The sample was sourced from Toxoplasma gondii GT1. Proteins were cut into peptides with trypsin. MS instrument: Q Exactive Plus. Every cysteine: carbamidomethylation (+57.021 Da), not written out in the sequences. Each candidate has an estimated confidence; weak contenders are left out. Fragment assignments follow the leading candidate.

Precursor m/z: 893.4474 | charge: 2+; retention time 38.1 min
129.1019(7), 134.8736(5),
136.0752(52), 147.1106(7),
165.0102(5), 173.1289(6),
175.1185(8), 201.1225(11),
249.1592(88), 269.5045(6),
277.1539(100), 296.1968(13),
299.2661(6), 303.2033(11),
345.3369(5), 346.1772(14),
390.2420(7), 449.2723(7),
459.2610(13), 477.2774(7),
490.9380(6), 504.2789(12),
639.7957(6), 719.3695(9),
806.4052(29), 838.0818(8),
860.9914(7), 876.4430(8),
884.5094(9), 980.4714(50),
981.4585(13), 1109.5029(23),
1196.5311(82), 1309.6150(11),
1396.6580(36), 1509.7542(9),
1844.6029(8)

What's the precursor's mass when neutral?
1784.880 Da; that is (m/z − 1.00728) times 2.

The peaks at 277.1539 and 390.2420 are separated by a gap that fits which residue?
The step is 113.0881; leucine or isoleucine (L/I) has residue mass 113.0841 and matches it.

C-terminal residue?
Residue: lysine (K).

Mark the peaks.
b(2)+	277.15
a(2)+	249.16
y(12)+	1196.53
imm Y	136.08
y(10)+	980.47
y(14)+	1396.66
y(8)+	806.41
y(11)+	1109.50
b(4)-H2O+	459.26
y(5)+	504.28
y(3)+	303.20
internal LS	201.12
y(13)+	1309.62
y(15)+	1509.75
y(7)+	719.37
y(1)+	147.11
b(3)+	390.24
y(1)-H2O+	129.10
b(4)+	477.28
internal LS-CO	173.13

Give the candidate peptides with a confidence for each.
YLLSLSESSSSQSNGVK [firm, 99%]